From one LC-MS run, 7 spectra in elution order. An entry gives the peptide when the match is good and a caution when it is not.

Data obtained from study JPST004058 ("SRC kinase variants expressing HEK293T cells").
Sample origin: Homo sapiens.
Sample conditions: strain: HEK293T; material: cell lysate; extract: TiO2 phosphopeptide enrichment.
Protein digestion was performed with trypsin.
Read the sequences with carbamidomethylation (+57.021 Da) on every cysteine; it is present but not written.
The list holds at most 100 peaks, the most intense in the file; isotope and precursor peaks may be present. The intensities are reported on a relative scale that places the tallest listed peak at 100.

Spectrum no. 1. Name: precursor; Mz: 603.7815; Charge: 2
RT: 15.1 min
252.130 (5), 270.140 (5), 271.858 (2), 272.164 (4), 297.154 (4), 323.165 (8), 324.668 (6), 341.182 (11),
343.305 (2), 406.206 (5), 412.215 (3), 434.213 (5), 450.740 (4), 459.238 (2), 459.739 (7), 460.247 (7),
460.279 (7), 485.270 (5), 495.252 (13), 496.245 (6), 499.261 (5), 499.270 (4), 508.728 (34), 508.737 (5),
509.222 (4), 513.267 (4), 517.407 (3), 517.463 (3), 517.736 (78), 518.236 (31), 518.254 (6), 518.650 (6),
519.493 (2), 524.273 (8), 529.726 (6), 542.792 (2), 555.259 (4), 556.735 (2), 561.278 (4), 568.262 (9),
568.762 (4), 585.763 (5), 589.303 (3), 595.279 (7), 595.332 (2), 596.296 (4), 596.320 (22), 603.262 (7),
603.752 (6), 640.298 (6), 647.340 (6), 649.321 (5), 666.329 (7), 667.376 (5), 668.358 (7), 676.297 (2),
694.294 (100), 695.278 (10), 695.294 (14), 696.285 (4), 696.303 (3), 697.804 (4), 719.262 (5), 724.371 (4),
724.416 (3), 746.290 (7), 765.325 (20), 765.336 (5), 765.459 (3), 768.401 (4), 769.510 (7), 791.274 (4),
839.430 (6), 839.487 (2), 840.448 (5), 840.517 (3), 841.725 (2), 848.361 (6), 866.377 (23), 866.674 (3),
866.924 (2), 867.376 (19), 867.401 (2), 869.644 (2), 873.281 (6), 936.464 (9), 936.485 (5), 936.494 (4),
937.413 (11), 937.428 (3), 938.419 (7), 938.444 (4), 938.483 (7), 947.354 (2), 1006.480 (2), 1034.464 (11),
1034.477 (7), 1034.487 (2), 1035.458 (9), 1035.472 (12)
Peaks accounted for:
b_3-H2O: 252.130
b_3: 270.140
b_4: 341.182
a_6: 485.270
b_6-H2O: 495.252
y_5-H3PO4: 499.261
y_10-H2O^2: 508.728
y_10-NH3^2: 509.222
b_6: 513.267
y_10^2: 517.736
y_10^2 M+1: 518.236
y_11^2: 568.262
y_11^2 M+1: 568.762
y_6-H3PO4: 596.320
b_8-H2O: 649.321
y_6: 694.294
y_6 M+1: 695.294
y_6 M+2: 696.303
y_7: 765.325
y_8-H3PO4: 768.401
y_9-H3PO4: 839.430
b_9: 848.361
y_8: 866.377
y_8 M+1: 867.376
y_10-H3PO4: 936.494
y_9: 937.413
y_9 M+1: 938.419
y_10: 1034.464
Best candidate: ATPATAPGT(+79.97)SPR
How sure: likely, 75%
Alternative assignments: ATPATAPGTS(+79.97)PR, unlikely, 25%
The doubt is over which residue is modified.
Precursor neutral mass: 1205.548 Da

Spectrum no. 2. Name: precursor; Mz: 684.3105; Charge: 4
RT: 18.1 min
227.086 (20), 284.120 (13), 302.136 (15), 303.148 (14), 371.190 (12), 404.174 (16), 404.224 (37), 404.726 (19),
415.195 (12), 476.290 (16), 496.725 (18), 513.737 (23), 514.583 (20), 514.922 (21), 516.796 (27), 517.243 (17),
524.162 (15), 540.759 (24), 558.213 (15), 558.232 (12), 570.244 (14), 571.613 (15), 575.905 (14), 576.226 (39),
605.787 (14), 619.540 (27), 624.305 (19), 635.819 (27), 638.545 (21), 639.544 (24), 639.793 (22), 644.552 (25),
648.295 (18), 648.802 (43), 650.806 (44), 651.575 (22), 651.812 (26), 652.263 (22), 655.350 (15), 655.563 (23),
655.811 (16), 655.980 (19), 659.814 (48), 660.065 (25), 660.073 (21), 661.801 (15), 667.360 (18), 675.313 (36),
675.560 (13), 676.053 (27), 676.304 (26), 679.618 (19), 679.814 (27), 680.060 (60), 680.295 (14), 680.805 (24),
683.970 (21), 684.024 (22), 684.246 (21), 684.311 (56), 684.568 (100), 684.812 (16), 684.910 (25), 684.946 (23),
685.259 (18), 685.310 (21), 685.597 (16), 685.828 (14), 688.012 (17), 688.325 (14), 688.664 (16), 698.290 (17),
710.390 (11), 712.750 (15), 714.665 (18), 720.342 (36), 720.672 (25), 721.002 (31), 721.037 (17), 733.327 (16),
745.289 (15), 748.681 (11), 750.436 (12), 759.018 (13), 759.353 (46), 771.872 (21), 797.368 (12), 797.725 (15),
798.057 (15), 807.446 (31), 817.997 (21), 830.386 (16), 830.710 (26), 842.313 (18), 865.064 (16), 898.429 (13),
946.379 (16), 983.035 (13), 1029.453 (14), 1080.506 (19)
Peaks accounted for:
int. STTN: 404.174
y_7^2: 404.224
y_7^2 M+1: 404.726
y_4: 476.290
b_10^2: 513.737
y_14^3: 514.583
y_14^3 M+1: 514.922
y_9^2: 516.796
b_6-H2O: 558.213
y_15^3: 570.244
b_6: 576.226
y_23^4: 648.295
prec-H3PO4^4: 659.814
prec-H3PO4^4 M+1: 660.065
prec-H2O^4: 679.814
prec-NH3^4: 680.060
prec^4: 684.311
prec^4 M+1: 684.568
y_6: 710.390
y_19^3: 720.342
y_19^3 M+1: 720.672
y_19^3 M+2: 721.002
y_7: 807.446
y_22^3: 830.386
b_9: 898.429
Best candidate: GSTTNDPPKQS(+79.97)PGSTS(+79.97)PKPPHTLSR
How sure: possible, 40%
Alternative assignments: GSTTNDPPKQS(+79.97)PGS(+79.97)TSPKPPHTLSR, unlikely, 25%; GSTTNDPPKQSPGS(+79.97)TS(+79.97)PKPPHTLSR, unlikely, 10%; GSTTNDPPKQS(+79.97)PGST(+79.97)SPKPPHTLSR, unlikely, 10%
The doubt is over which residue is modified.
Precursor neutral mass: 2733.213 Da

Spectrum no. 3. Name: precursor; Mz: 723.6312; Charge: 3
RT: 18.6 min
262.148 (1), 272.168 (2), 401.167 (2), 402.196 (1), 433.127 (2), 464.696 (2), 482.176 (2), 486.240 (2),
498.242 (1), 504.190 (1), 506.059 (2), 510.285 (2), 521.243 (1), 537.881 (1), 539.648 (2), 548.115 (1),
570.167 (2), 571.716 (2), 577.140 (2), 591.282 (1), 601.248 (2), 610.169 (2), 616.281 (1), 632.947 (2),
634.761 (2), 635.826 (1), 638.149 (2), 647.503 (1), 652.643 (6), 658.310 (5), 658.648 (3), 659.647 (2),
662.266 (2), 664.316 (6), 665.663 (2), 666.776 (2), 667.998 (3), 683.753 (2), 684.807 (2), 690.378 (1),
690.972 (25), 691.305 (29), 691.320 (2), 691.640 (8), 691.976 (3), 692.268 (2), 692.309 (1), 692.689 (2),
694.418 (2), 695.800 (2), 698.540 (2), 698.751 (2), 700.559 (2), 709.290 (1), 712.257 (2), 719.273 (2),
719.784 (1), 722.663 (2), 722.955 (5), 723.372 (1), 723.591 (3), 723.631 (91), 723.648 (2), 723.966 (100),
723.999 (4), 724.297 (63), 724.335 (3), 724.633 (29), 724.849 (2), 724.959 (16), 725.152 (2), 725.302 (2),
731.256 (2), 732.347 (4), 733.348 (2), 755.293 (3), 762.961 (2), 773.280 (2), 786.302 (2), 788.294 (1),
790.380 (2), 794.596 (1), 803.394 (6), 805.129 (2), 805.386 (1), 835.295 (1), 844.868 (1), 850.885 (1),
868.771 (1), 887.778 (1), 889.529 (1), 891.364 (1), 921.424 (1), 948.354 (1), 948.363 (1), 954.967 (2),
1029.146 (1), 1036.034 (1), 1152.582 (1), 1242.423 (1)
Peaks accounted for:
int. AAEE: 401.167
y_7^2: 402.196
b_4: 482.176
y_9^2: 486.240
y_13-H2O^2: 591.282
b_14-H3PO4^2: 634.761
b_14^2: 683.753
prec-H3PO4^3: 690.972
prec-H3PO4^3 M+1: 691.305
prec-H3PO4^3 M+2: 691.640
prec-H3PO4^3 M+3: 691.976
b_15^2: 719.273
prec^3: 723.631
prec^3 M+1: 723.966
prec^3 M+2: 724.297
prec^3 M+3: 724.633
y_6: 732.347
y_6 M+1: 733.348
y_7: 803.394
b_19^2: 948.354
Best candidate: TGS(+79.97)RPSS(+79.97)HGGGGPAAAEEEVR
How sure: unlikely, 25%
Alternative assignments: T(+79.97)GSRPSS(+79.97)HGGGGPAAAEEEVR, unlikely, 25%; T(+79.97)GSRPS(+79.97)SHGGGGPAAAEEEVR, unlikely, 15%; TGS(+79.97)RPS(+79.97)SHGGGGPAAAEEEVR, unlikely, 15%
The doubt is over which residue is modified.
Precursor neutral mass: 2167.872 Da

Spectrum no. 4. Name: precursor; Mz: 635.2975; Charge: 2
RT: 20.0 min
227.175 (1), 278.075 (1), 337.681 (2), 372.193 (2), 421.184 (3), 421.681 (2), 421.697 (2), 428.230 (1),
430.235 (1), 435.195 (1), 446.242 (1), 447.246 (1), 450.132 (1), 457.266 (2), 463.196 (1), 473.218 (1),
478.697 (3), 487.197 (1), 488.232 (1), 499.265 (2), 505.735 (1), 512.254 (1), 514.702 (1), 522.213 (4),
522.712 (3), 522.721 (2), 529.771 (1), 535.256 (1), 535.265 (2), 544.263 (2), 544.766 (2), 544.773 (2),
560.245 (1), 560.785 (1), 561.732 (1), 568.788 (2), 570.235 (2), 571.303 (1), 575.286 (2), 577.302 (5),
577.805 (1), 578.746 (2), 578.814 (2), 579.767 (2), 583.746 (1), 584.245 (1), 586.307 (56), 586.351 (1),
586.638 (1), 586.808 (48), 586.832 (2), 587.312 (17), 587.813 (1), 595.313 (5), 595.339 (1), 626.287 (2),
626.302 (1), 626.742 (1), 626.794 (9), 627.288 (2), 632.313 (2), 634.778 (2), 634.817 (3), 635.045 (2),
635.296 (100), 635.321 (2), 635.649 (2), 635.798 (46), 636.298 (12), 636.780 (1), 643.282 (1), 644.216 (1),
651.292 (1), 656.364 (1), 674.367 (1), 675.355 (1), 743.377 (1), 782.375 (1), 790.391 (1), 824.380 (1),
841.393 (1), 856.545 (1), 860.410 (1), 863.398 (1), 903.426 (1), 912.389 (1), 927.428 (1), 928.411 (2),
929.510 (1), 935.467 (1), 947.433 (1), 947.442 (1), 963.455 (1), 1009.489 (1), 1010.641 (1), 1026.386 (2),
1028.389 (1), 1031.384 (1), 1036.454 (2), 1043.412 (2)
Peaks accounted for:
b_2: 227.175
y_5^2: 337.681
y_6-H3PO4^2: 372.193
y_6^2: 421.184
y_3-H2O: 428.230
y_3: 446.242
y_8-H3PO4^2: 473.218
y_7^2: 478.697
y_8^2: 522.213
y_8^2 M+1: 522.712
y_9-H3PO4^2: 529.771
y_9-NH3^2: 570.235
y_4: 575.286
y_9^2: 578.746
prec-H3PO4^2: 586.307
prec-H3PO4^2 M+1: 586.808
prec-H3PO4^2 M+2: 587.312
prec-H3PO4^2 M+3: 587.813
prec-H2O^2: 626.287
prec-NH3^2: 626.794
prec^2: 635.296
prec^2 M+1: 635.798
prec^2 M+2: 636.298
y_5: 674.367
y_6-H3PO4: 743.377
y_8-NH3: 1026.386
y_8: 1043.412
Best candidate: LISDS(+79.97)VERDR
How sure: confident, 98%
Precursor error: +3.3 ppm
Precursor neutral mass: 1268.580 Da

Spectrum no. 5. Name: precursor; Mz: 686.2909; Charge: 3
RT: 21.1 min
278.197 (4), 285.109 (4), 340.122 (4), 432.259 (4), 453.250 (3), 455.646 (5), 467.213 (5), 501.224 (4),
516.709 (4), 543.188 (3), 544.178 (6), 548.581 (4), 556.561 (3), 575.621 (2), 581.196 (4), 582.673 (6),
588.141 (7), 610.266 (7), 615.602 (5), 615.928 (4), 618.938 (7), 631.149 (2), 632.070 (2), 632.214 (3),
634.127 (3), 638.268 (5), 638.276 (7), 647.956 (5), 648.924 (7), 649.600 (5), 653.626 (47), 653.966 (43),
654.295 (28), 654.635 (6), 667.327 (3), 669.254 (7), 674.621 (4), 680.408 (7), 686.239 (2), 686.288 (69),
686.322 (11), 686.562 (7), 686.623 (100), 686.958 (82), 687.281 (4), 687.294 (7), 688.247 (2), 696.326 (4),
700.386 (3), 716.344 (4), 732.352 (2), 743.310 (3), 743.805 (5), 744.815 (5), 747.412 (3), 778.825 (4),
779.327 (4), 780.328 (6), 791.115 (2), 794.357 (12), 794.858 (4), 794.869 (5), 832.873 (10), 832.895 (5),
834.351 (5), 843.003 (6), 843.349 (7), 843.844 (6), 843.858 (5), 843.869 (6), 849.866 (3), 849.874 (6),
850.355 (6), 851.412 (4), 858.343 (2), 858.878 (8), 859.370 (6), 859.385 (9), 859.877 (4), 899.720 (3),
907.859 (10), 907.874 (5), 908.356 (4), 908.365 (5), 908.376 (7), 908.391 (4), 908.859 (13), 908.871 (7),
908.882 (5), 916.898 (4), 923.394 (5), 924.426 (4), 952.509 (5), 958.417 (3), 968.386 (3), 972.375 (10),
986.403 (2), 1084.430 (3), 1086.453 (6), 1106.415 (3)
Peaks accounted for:
b_8-H2O^2: 467.213
b_4: 501.224
y_4: 543.188
prec-H3PO4^3: 653.626
prec-H3PO4^3 M+1: 653.966
prec-H3PO4^3 M+2: 654.295
prec-H3PO4^3 M+3: 654.635
b_6-H2O: 667.327
prec^3: 686.288
prec^3 M+1: 686.623
prec^3 M+2: 686.958
prec^3 M+3: 687.294
y_11^2: 743.310
y_11^2 M+1: 743.805
y_12^2: 778.825
y_12^2 M+1: 779.327
y_13-H3PO4^2: 794.357
y_13-H3PO4^2 M+1: 794.858
y_13-H2O^2: 834.351
y_13^2: 843.349
y_13^2 M+1: 843.844
y_13^2 M+1: 843.858
y_14-H3PO4^2: 858.878
y_14-H3PO4^2 M+1: 859.385
y_14^2: 907.859
y_14^2 M+1: 908.356
y_14^2 M+1: 908.365
y_15-H3PO4^2: 923.394
y_15^2: 972.375
y_8: 1106.415
Best candidate: LEEEALHEYREDS(+79.97)NDK
How sure: probable, 85%
Precursor error: +4.2 ppm
Precursor neutral mass: 2055.851 Da

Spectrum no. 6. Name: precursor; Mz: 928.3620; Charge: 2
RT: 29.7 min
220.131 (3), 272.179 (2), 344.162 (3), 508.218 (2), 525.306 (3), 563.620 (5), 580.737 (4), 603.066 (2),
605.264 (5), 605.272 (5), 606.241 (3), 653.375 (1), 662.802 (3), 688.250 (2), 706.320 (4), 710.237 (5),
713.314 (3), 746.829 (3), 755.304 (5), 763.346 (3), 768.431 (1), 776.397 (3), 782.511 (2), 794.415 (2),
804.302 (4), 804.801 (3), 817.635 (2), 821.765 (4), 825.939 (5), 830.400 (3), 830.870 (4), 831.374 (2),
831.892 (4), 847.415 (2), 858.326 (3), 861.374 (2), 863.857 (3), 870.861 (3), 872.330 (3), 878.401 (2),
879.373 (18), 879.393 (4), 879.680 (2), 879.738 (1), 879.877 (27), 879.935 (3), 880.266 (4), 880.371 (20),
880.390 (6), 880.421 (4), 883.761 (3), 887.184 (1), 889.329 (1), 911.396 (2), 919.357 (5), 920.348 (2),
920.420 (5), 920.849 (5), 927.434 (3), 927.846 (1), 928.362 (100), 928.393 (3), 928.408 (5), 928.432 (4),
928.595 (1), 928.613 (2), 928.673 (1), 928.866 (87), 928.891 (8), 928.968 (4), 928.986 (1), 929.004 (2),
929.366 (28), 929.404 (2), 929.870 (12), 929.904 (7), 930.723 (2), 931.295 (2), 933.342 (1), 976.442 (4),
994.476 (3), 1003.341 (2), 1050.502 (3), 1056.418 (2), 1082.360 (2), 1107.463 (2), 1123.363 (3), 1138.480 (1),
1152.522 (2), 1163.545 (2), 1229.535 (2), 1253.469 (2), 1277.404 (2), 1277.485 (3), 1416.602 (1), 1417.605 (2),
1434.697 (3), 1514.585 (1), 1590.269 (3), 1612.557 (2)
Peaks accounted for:
y_4: 508.218
y_5: 605.272
y_13-H3PO4^2: 755.304
y_13^2: 804.302
y_13^2 M+1: 804.801
y_7: 847.415
prec-H3PO4^2: 879.373
b_7: 880.266
prec-H2O^2: 919.357
prec^2: 928.362
y_8: 976.442
b_9: 1123.363
b_13-H3PO4: 1514.585
b_13: 1612.557
Best candidate: TFSFS(+79.97)DDENKPPS(+79.97)PK
How sure: likely, 75%
Alternative assignments: TFS(+79.97)FSDDENKPPS(+79.97)PK, unlikely, 15%; T(+79.97)FSFSDDENKPPS(+79.97)PK, unlikely, 10%
The doubt is over which residue is modified.
Precursor neutral mass: 1854.709 Da

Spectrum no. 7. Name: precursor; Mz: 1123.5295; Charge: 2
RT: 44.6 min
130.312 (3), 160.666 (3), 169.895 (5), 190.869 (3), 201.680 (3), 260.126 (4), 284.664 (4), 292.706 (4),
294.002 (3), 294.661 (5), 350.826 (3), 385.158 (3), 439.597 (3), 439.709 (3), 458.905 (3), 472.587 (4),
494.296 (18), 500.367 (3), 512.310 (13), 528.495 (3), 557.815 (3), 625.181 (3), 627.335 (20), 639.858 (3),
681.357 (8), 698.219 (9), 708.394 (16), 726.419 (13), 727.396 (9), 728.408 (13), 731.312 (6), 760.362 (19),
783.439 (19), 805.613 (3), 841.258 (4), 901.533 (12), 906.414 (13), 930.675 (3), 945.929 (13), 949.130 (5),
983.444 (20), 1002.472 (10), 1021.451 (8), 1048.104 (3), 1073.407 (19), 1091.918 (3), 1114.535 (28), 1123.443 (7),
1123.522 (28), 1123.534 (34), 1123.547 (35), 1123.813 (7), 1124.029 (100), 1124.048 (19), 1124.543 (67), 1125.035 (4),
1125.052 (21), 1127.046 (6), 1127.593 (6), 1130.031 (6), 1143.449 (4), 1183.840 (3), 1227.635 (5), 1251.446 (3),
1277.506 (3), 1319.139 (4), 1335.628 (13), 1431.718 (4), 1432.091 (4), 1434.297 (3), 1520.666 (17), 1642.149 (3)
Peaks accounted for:
y_4: 494.296
b_5: 512.310
b_6: 627.335
b_7-H2O: 708.394
y_17^2: 945.929
y_18^2: 1002.472
prec-H2O^2: 1114.535
prec^2: 1123.534
y_13: 1520.666
Best candidate: EILVGDVGQTVDDPY(+79.97)ATFVK
How sure: likely, 75%
Alternative assignments: EILVGDVGQT(+79.97)VDDPYATFVK, unlikely, 10%
The doubt is over which residue is modified.
Precursor neutral mass: 2245.044 Da